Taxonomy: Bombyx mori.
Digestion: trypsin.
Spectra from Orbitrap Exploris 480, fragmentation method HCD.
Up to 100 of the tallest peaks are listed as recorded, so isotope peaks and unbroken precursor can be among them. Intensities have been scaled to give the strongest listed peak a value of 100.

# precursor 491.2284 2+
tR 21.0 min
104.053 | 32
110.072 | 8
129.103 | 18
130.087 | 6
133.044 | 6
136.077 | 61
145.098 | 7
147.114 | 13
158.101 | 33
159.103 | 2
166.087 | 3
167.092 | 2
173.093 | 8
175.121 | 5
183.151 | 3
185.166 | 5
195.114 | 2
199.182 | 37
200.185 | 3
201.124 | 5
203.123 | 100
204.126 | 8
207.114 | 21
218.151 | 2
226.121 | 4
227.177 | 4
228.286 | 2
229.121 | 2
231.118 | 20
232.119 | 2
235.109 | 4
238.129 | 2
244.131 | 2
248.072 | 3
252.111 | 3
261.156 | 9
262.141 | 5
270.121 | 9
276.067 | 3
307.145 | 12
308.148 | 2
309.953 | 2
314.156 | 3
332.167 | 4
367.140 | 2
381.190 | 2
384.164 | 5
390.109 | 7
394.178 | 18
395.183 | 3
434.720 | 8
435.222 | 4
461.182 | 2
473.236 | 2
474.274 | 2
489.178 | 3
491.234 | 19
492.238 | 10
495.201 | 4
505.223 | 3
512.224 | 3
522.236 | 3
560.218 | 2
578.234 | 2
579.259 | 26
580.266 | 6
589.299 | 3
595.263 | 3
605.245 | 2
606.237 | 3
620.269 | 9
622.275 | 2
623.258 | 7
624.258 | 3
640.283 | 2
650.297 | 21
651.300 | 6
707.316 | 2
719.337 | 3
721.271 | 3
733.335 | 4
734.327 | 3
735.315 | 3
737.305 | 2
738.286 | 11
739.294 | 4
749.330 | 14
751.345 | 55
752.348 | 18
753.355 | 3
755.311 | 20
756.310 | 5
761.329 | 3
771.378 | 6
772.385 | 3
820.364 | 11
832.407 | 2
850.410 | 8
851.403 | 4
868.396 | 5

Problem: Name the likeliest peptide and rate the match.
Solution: MVTAGQSC[Carbamidomethyl]K
Est. probability: 99%
Close rivals: none

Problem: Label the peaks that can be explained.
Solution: y1 at 147.11 | y2 at 307.15 | y3 at 394.18 | y4 at 522.24 | y5 at 579.26 | y6 at 650.30 | y7 at 751.35 | y8 at 850.41 | b2 at 231.12 | b3 at 332.17 | y1-H2O at 129.10 | y1-NH3 at 130.09 | y7-H2O at 733.34 | y8-H2O at 832.41 | b3-H2O at 314.16 | a2 at 203.12 | p^2 at 491.23 | internal-TA-CO at 145.10 | internal-TA at 173.09 | internal-VT at 201.12 | internal-SC[Carbamidomethyl] at 248.07 | imm(M) at 104.05 | imm(C(cam)) at 133.04 | a2 13C at 204.13 | b2 13C at 232.12 | y2 13C at 308.15 | y3 13C at 395.18 | y5 13C at 580.27 | y6 13C at 651.30 | y7 13C at 752.35 | y7 13C2 at 753.36

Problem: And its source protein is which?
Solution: Fructose-bisphosphate aldolase (778467, A0A8R2DMD5), residues 261 to 269; the same sequence is also encoded elsewhere (other genes: 1).

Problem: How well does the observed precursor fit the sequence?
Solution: Referenced to the computed m/z of 491.2282, the error is +0.3 ppm.